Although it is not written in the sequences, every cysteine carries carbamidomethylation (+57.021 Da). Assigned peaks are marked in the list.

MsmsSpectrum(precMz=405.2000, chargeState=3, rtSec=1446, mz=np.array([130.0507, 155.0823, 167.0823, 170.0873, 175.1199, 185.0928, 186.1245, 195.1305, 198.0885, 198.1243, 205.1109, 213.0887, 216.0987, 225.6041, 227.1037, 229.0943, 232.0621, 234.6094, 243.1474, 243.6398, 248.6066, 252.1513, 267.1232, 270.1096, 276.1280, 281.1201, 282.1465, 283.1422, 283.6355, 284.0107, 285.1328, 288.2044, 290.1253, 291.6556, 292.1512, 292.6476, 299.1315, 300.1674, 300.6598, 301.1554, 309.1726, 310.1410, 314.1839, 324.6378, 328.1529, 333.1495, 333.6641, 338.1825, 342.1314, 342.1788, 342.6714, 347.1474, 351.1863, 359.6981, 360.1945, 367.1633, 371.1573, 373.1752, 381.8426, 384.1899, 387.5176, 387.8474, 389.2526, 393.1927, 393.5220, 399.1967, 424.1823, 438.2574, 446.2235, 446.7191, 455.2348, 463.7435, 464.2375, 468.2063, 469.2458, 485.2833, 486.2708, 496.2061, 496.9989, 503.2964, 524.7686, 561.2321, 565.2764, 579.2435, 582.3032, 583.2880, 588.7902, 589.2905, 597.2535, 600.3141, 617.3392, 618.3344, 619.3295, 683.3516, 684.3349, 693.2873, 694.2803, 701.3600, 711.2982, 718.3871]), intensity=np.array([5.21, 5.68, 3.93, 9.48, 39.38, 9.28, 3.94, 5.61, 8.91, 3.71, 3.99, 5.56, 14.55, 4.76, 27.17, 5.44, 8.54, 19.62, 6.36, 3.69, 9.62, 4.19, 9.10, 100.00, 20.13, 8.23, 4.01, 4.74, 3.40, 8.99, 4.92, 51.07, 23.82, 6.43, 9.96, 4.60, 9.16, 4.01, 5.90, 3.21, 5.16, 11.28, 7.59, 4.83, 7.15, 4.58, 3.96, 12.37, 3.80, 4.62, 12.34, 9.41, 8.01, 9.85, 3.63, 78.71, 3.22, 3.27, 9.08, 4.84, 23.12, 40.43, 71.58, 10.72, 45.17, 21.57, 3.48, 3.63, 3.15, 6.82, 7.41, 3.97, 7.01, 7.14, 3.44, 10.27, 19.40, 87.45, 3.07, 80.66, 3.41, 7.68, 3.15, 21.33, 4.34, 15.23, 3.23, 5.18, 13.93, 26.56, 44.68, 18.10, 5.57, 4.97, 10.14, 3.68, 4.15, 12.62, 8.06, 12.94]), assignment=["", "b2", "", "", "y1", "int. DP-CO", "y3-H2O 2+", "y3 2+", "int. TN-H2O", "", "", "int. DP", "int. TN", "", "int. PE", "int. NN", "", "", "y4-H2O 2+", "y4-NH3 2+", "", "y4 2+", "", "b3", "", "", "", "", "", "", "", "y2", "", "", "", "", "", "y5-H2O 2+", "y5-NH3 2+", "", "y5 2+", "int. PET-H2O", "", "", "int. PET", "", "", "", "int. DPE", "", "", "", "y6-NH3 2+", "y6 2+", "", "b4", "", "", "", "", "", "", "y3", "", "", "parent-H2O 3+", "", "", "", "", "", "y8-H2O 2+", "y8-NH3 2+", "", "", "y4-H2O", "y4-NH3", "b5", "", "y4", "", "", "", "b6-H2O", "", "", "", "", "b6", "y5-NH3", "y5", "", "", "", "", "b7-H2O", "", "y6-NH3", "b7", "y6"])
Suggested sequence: PGDPETNNTIR, probability 0.99
Chemical formula: C49H80N16O20
Monoisotopic mass: 1212.5735 Da
Precursor mass error: +3.9 ppm
Intensity explained: 63%
Cleavages seen: 9 of 10
From protein: Pre-mRNA-processing factor 39 (PRPF39, Q86UA1)
Protein positions: 179-189
Measured neutral mass: 1212.578 Da
Order not shown by the fragments: P1-G2

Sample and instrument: Sample origin: Homo sapiens. Frag. method: HCD.